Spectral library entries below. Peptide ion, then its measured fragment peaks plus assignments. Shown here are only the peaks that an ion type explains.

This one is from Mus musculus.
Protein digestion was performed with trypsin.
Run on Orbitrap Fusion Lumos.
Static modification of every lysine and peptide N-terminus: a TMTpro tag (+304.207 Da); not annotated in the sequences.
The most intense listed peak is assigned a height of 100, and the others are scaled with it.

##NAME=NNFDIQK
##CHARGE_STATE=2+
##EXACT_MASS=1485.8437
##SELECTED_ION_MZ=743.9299
|| m/z || height [%] || Annotation ||
|| 305.2143 || 33 || tag ion ||
|| 377.1459 || 3 || internal NFD ||
|| 391.2622 || 6 || a1 ||
|| 419.2577 || 25 || b1 ||
|| 451.3200 || 58 || y1 ||
|| 505.3058 || 5 || a2 ||
|| 533.2999 || 21 || b2 ||
|| 561.3661 || 5 || y2-H2O ||
|| 579.3784 || 39 || y2 ||
|| 652.3727 || 14 || a3 ||
|| 680.3683 || 21 || b3 ||
|| 692.4629 || 45 || y3 ||
|| 778.3705 || 8 || b4-NH3 ||
|| 790.4594 || 3 || y4-NH3 ||
|| 795.3951 || 100 || b4 ||
|| 807.4879 || 20 || y4 ||
|| 880.4852 || 7 || a5 ||
|| 908.4794 || 37 || b5 ||
|| 954.5577 || 8 || y5 ||
|| 1008.5410 || 6 || a6 ||
|| 1019.5195 || 4 || b6-NH3 ||
|| 1036.5388 || 30 || b6 ||
|| 1051.5690 || 2 || y6-NH3 ||
|| 1068.6028 || 11 || y6 ||
P(correct): 99%

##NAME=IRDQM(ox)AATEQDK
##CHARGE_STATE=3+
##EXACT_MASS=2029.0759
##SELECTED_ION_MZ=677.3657
|| m/z || height [%] || Annotation ||
|| 305.2139 || 29 || tag ion ||
|| 345.2166 || 43 || b3 2+ ||
|| 418.2965 || 28 || b1 ||
|| 451.3194 || 100 || y1 ||
|| 566.3459 || 52 || y2 ||
|| 671.6934 || 14 || parent-NH3 3+ ||
|| 689.4276 || 35 || b3 ||
|| 694.4042 || 52 || y3 ||
|| 823.4449 || 29 || y4 ||
|| 924.4950 || 39 || y5 ||
|| 995.5381 || 16 || y6 ||
|| 1143.6373 || 14 || b8-CH4SO ||
|| 1336.6746 || 16 || b9 ||
|| 1515.7695 || 59 || b11-CH4SO ||
|| 1579.7679 || 32 || b11 ||
P(correct): 99%

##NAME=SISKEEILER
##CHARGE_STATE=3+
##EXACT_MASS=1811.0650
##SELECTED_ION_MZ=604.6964
|| m/z || height [%] || Annotation ||
|| 112.0871 || 4 || imm R-NH3 ||
|| 157.1086 || 3 || y1-H2O ||
|| 158.0925 || 10 || y1-NH3 ||
|| 175.1190 || 100 || y1 ||
|| 287.1348 || 8 || y2-NH3 ||
|| 304.1620 || 8 || y2 ||
|| 305.2146 || 16 || tag ion ||
|| 364.2507 || 3 || a1 ||
|| 392.2469 || 21 || b1 ||
|| 400.2195 || 8 || y3-NH3 ||
|| 417.2457 || 11 || y3 ||
|| 477.3356 || 4 || a2 ||
|| 487.3195 || 3 || b2-H2O ||
|| 505.3306 || 14 || b2 ||
|| 530.3299 || 35 || y4 ||
|| 592.3629 || 8 || b3 ||
|| 610.8568 || 3 || y7 2+ ||
|| 659.3723 || 30 || y5 ||
|| 689.4162 || 3 || b7-H2O 2+ ||
|| 788.4129 || 10 || y6 ||
|| 1024.6656 || 15 || b4 ||
|| 1153.7081 || 22 || b5 ||
|| 1254.7567 || 8 || a6 ||
|| 1282.7499 || 68 || b6 ||
|| 1307.7490 || 15 || y8 ||
|| 1367.8428 || 7 || a7 ||
|| 1395.8337 || 38 || b7 ||
|| 1420.8330 || 12 || y9 ||
|| 1637.9473 || 37 || b9 ||
P(correct): 99%

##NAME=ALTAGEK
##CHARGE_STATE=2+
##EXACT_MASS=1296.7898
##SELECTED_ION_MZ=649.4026
|| m/z || height [%] || Annotation ||
|| 305.2137 || 51 || tag ion ||
|| 348.2560 || 26 || a1 ||
|| 376.2510 || 100 || b1 ||
|| 451.3191 || 74 || y1 ||
|| 461.3395 || 11 || a2 ||
|| 489.3352 || 55 || b2 ||
|| 562.3926 || 3 || a3 ||
|| 572.3715 || 8 || b3-H2O ||
|| 580.3613 || 13 || y2 ||
|| 590.3826 || 44 || b3 ||
|| 633.4223 || 6 || a4 ||
|| 637.3840 || 53 || y3 ||
|| 643.4100 || 10 || b4-H2O ||
|| 661.4197 || 27 || b4 ||
|| 708.4205 || 42 || y4 ||
|| 718.4408 || 17 || b5 ||
|| 791.4590 || 4 || y5-H2O ||
|| 809.4682 || 42 || y5 ||
|| 819.4866 || 5 || a6 ||
|| 847.4818 || 31 || b6 ||
|| 922.5508 || 27 || y6 ||
P(correct): 99%

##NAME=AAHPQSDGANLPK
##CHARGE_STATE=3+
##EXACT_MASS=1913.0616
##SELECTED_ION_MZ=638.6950
|| m/z || height [%] || Annotation ||
|| 110.0712 || 10 || imm H ||
|| 198.1235 || 3 || internal PQ-CO ||
|| 226.1181 || 15 || internal PQ ||
|| 235.1183 || 2 || internal HP ||
|| 295.1404 || 3 || internal PQS-H2O ||
|| 305.2142 || 12 || tag ion ||
|| 313.1500 || 5 || internal PQS ||
|| 341.2042 || 3 || b4 2+ ||
|| 348.2579 || 3 || a1 ||
|| 376.2512 || 17 || b1 ||
|| 419.2937 || 3 || a2 ||
|| 428.1768 || 7 || internal PQSD ||
|| 447.2885 || 40 || b2 ||
|| 448.7484 || 3 || b6 2+ ||
|| 451.3192 || 30 || y1 ||
|| 548.3719 || 100 || y2 ||
|| 556.2372 || 2 || internal PQSDGA ||
|| 556.3514 || 27 || a3 ||
|| 584.3469 || 68 || b3 ||
|| 661.4548 || 7 || y3 ||
|| 775.4976 || 5 || y4 ||
|| 781.4645 || 8 || a5 ||
|| 809.4576 || 12 || b5 ||
|| 878.4789 || 3 || b6-H2O ||
|| 903.5563 || 5 || y6 ||
|| 1011.5191 || 6 || b7 ||
|| 1018.5758 || 2 || y7 ||
|| 1068.5383 || 10 || b8 ||
|| 1105.6101 || 4 || y8 ||
|| 1139.5757 || 7 || b9 ||
|| 1225.6278 || 2 || a10 ||
|| 1253.6185 || 10 || b10 ||
|| 1366.7048 || 2 || b11 ||
P(correct): 99%